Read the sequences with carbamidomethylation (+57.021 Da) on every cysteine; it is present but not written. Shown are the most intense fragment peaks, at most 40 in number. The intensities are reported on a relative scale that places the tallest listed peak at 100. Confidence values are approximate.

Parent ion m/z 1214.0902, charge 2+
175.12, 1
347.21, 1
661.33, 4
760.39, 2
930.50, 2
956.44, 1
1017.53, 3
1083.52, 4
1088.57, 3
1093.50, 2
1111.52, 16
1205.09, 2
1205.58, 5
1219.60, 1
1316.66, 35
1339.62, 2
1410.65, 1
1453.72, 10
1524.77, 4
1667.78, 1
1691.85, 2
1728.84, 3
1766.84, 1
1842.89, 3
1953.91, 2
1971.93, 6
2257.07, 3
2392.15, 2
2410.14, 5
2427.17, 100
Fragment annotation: y1 175.12; y3 347.21; y6 661.33; y7 760.39; y9 930.50; y10 1017.53; y11 1088.57; y12 1219.60; y13 1316.66; y14 1453.72; y15 1524.77; y17 1728.84; y18 1842.89; y19 1971.93; y22 2257.07; b11 1111.52; b13 1339.62; b14 1410.65; b17 1667.78; b18 1766.84; y19-H2O 1953.91; b10-H2O 956.44; b11-H2O 1093.50; a11 1083.52; precursor-H2O 2+ 1205.09; precursor-NH3 2+ 1205.58; precursor 2427.17
Rank 1: GLGLDENGFAHPMASGLVGQETAR [secure]
Mods: none | Molecular formula: C103H163N31O35S | Matched intensity: 96% | Backbone bonds with an ion: 15 of 23 | Source protein: RuvB-like helicase (NEMVEDRAFT_v1g186514, A7S760) | Protein positions: 23-46 | Protein's organism: Nematostella vectensis | Precursor neutral mass: 2426.166 Da

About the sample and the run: The specimen is from Nematostella vectensis. Proteolytic enzyme: trypsin. The instrument was Q Exactive. Multiply charged fragments may be listed at their singly charged m/z, since the data were charge-deconvoluted.